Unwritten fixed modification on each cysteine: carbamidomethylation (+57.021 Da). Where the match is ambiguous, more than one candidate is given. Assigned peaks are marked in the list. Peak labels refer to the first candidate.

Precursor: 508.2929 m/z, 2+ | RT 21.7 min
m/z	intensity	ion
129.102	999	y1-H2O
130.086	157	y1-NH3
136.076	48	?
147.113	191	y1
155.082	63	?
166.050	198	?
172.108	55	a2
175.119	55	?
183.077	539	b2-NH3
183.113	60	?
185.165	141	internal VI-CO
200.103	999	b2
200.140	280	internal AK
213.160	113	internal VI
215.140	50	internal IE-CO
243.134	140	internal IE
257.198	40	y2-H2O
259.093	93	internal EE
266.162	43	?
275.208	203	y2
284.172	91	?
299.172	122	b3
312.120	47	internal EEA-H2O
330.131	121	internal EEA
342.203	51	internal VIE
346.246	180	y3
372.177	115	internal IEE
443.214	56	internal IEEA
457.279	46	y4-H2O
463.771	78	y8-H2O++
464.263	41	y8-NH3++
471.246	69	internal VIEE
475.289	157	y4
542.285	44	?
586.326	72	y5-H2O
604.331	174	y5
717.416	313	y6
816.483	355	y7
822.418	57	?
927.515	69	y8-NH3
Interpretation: AQVIEEAKK, secure
Mods: none
Chemical formula: C44H78N12O15
Precursor error: +0.3 ppm
Matched intensity: 90%
Cleavages seen: 7 of 8
Observed mass: 1014.571 Da

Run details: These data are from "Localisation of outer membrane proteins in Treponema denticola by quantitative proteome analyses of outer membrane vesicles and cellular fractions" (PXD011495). Sample: Treponema denticola ATCC 35405. Recorded for this sample: strain: ATCC 35405. Digestion was done with trypsin. The mass spectrometer used for acquisition was Q Exactive.